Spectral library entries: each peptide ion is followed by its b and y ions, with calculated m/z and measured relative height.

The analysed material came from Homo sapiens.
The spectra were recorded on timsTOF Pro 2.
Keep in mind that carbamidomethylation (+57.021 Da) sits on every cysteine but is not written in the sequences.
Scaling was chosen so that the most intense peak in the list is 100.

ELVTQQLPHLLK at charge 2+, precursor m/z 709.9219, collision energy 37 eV
243.134   26 (b2)
260.197   33 (y2)
342.202   8 (b3)
373.281   16 (y3)
443.250   18 (b4)
510.340   18 (y4)
607.393   100 (y5)
699.367   55 (b6)
720.477   26 (y6)
812.451   8 (b7)
848.535   31 (y7)
976.594   16 (y8)
1077.641   72 (y9)
1159.647   10 (b10)
1176.710   15 (y10)
1272.731   8 (b11)

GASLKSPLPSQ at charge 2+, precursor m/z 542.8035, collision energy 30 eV
216.098   13 (b3)
234.108   65 (y2)
329.182   67 (b4)
331.161   81 (y3)
444.245   46 (y4)
457.277   53 (b5)
541.298   29 (y5)
544.309   73 (b6)
628.330   46 (y6)
641.362   30 (b7)
754.446   99 (b8)
756.425   13 (y7)
956.541   100 (y9)

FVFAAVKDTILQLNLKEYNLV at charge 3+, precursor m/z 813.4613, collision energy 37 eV
231.170   29 (y2)
247.144   13 (b2)
394.213   23 (b3)
465.250   24 (b4)
490.266   42 (b9 2+)
508.277   29 (y4)
536.287   100 (b5)
546.808   62 (b10 2+)
603.350   51 (b11 2+)
635.355   31 (b6)
667.379   31 (b12 2+)
673.888   13 (y11 2+)
765.414   31 (y6)
837.485   59 (b15 2+)
838.467   31 (y14 2+)
878.498   73 (y7)
966.054   34 (b17 2+)
979.525   70 (b9)
987.567   28 (y17 2+)
992.541   29 (y8)
1023.086   86 (y18 2+)
1092.609   27 (b10)
1096.620   80 (y19 2+)
1104.607   55 (b19 2+)
1105.625   13 (y9)
1205.693   12 (b11)
1333.751   26 (b12)
1446.836   30 (b13)
1560.878   16 (b14)

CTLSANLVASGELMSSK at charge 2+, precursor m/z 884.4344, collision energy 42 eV
262.086   70 (b2)
321.177   34 (y3)
375.170   19 (b3)
452.217   56 (y4)
462.202   40 (b4)
533.239   53 (b5)
565.301   31 (y5)
647.282   59 (b6)
694.344   59 (y6)
751.365   51 (y7)
760.366   30 (b7)
838.398   39 (y8)
859.434   16 (b8)
909.435   73 (y9)
930.471   14 (b9)
1008.503   100 (y10)
1017.503   39 (b10)
1121.587   77 (y11)
1235.630   17 (y12)
1306.667   33 (y13)
1393.699   97 (y14)
1447.692   14 (b14)